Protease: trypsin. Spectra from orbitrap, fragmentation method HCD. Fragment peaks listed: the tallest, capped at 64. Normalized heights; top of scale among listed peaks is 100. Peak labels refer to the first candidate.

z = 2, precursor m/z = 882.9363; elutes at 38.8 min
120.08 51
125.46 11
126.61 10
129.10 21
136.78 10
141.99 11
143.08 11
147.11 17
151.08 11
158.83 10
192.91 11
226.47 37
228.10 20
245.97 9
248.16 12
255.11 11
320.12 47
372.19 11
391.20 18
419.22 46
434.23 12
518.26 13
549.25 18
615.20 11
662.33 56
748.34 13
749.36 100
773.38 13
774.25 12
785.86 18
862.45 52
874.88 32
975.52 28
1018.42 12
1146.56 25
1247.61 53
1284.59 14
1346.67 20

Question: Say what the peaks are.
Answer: y1 +K 147.11, y4 +TEG 434.23, y5 +D 549.25, y6 +I 662.33, y11 1146.56, y12 +T 1247.61, y13 +V 1346.67, b3 +GDF 320.12, b5 +VV 518.26, y1-H2O 129.10, y7-NH3 773.38, Imm-F 120.08

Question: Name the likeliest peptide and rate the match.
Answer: GDFVVTGEAVQIDTEGK - secure

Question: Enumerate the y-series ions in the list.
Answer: y1, y4, y5, y6, y11, y12 and y13.